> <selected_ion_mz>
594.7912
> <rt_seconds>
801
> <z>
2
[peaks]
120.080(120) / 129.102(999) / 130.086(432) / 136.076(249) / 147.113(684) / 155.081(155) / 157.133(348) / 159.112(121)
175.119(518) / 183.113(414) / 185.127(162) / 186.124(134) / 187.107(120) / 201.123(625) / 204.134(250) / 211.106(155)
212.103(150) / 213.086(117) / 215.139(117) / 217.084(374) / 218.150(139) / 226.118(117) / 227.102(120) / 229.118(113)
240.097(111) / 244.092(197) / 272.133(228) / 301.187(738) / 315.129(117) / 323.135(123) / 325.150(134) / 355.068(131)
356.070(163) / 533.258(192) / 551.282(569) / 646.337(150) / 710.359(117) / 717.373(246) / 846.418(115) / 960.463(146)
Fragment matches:
129.102  y1-H2O
130.086  y1-NH3
147.113  y1
201.123  a2
211.106  b2-H2O
229.118  b2
315.129  internal NEA
325.150  b3-H2O
533.258  y4
646.337  y5
717.373  y6
846.418  y7
960.463  y8
Match: EVNEALEQEK, probability 99%
PTMs: none
Mass error: +0.7 ppm
Intensity explained: 40%
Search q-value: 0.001
From protein: LEK1 (Cenpf, Q155P7)
Residues: 987-996
Taxon: Mus musculus
Precursor neutral mass: 1187.568 Da

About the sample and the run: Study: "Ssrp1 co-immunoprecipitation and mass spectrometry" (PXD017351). This sample is of Mus musculus origin. Recorded for this sample: strain: E14 embryonic stem cells; material: cells; treatment: control: 3HA tag only (empty pCAG-3HA); extract: anti-HA immunoprecipitation. The protease used was trypsin. How were the spectra acquired? On Q Exactive, using HCD.